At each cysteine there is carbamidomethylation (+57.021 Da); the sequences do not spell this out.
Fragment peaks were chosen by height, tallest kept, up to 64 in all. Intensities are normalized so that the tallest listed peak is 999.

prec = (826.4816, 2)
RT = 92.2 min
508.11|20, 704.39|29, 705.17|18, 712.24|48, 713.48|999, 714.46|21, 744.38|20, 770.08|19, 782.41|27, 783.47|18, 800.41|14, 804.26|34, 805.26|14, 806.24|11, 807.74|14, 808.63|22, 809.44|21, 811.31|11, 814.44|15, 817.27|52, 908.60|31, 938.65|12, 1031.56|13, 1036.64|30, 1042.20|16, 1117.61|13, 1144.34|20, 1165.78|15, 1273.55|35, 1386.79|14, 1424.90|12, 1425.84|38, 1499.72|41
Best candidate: LLPYEQSSLLELIK(+6)
Certainty: firm
Alternative assignments: n/a
Elemental formula: C71[13C]6H128N16O23
Backbone bonds with an ion: 7 of 13
Protein: WASH complex subunit 4 (Washc4, Q3UMB9)
Taxon: Mus musculus
Peak labels: 508.11 y(4) | 908.60 y(8) | 1036.64 y(9) | 1425.84 y(12) | 713.48 y(12)++ | 1031.56 b(9) | 1273.55 b(11) | 1499.72 b(13) | 704.39 y(12)-H2O++

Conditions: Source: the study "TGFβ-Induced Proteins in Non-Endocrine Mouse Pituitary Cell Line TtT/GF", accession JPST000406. The sample was sourced from Mus musculus. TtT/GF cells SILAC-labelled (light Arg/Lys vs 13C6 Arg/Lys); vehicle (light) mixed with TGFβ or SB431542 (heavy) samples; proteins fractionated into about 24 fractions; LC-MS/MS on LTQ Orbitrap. Experimental condition: strain: TtT/GF; material: cultured cells; silac mix: vehicle (light) and TGFβ (heavy); fraction: fraction 4. Cleavage enzyme: trypsin. Instrument = LTQ Orbitrap. Fragment tolerance: 0.5 m/z.